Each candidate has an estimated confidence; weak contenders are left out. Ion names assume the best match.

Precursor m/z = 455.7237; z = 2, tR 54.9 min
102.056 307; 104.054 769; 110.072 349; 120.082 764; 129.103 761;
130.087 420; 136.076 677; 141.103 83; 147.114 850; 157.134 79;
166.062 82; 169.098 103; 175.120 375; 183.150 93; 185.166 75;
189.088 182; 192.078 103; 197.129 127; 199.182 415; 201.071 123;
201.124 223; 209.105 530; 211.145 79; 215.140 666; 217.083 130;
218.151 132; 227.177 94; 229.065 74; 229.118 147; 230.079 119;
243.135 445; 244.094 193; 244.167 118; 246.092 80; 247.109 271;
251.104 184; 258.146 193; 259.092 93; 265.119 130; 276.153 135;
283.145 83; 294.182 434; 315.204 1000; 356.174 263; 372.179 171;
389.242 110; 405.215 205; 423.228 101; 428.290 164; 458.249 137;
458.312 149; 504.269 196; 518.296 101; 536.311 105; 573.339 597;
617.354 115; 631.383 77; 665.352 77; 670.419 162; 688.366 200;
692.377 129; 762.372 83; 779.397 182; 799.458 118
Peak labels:
- y1, 147.114
- y2, 294.182
- y3, 423.228
- y4, 536.311
- y5, 665.352
- y6, 779.397
- b2, 246.092
- y1-H2O, 129.103
- y1-NH3, 130.087
- y3-H2O, 405.215
- y4-H2O, 518.296
- y6-NH3, 762.372
- b2-NH3, 229.065
- internal-ELE, 372.179
- imm(E), 102.056
- imm(M), 104.054
- imm(F), 120.082
Suggested sequence: MNELEFK (99%)
Mods: none; Elemental formula: C40H63N9O13S; Theoretical neutral mass: 909.4266 Da; Error: +6.8 ppm; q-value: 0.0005; From protein: choline-phosphate cytidylyltransferase (PCT1, Q59SI6); Taxon: Candida albicans; Neutral mass: 909.433 Da

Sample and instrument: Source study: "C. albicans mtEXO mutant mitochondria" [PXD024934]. The sample under study is from Candida albicans. Sample details: material: isolated mitochondria; extract: FASP trypsin digest. The proteins were cleaved with trypsin. Instrument: LTQ Orbitrap Elite; fragmentation: HCD.